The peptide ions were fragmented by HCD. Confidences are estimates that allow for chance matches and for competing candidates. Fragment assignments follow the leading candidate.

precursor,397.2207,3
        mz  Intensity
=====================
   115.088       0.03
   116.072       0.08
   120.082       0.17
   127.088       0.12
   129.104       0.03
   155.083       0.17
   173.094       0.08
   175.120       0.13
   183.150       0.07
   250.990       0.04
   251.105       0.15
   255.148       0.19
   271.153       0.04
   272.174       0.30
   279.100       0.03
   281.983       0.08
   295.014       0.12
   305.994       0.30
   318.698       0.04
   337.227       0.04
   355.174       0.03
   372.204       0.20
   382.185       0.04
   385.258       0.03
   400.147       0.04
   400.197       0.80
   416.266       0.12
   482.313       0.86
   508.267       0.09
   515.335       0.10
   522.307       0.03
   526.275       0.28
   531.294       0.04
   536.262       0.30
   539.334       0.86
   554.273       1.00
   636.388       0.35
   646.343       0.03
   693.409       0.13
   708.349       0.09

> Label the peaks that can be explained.
175.120: y1
272.174: y2
385.258: y3
482.313: y4
539.334: y5
636.388: y6
318.698: y6 2+
693.409: y7
271.153: b3
400.197: b4
554.273: b6
708.349: b8
255.148: y2-NH3
522.307: y5-NH3
382.185: b4-H2O
536.262: b6-H2O
372.204: a4
526.275: a6
127.088: internal PG-CO
155.083: internal PG

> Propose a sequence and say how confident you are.
RGGEPGPGPLPR
Posterior probability: 99%

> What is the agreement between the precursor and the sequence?
Calculated m/z: 397.2194; error: +3.3 ppm.

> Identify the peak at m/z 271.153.
It is b3 at m/z 271.153: the first 3 residues (RGG), charge 1+.

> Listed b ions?
b3, b4, b6 and b8.